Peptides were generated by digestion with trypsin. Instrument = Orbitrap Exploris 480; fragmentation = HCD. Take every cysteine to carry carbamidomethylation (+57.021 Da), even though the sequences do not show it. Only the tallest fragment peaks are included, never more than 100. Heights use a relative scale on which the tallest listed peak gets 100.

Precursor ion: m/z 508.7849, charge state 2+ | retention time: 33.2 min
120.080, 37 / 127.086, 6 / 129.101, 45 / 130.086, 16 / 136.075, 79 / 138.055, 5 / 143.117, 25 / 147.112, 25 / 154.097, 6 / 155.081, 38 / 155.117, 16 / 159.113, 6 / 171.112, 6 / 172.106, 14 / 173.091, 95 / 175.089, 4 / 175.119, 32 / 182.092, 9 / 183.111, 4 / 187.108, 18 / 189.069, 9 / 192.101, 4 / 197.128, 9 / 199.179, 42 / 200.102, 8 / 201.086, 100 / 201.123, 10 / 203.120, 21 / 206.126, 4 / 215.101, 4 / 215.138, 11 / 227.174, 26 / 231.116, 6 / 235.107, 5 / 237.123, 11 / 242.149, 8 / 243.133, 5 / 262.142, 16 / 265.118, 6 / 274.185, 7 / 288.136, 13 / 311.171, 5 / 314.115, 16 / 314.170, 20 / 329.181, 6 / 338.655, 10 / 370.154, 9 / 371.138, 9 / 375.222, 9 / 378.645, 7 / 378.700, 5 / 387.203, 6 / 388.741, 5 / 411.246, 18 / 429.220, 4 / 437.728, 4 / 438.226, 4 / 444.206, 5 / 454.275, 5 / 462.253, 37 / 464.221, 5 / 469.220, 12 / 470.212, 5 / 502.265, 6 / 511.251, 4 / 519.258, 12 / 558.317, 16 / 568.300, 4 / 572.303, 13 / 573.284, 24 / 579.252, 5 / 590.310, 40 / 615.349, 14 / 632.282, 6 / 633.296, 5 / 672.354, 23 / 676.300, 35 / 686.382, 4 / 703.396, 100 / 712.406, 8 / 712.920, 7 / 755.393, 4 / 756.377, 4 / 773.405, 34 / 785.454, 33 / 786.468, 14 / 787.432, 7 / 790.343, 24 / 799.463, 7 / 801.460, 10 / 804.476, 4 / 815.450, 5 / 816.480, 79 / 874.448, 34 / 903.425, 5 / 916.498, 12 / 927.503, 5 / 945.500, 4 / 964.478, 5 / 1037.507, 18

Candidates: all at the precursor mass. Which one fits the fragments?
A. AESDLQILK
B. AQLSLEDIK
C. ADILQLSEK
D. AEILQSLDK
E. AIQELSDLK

Answer: D, AEILQSLDK.

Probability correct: 99%
Ion assignments: 147.112 (y1), 262.142 (y2), 375.222 (y3), 462.253 (y4), 590.310 (y5), 703.396 (y6), 816.480 (y7), 201.086 (b2), 314.170 (b3), 129.101 (y1-H2O), 130.086 (y1-NH3), 572.303 (y5-H2O), 573.284 (y5-NH3), 927.503 (y8-H2O), 173.091 (a2), 311.171 (internal-LQS-H2O), 329.181 (internal-LQS), 444.206 (internal-QSLD)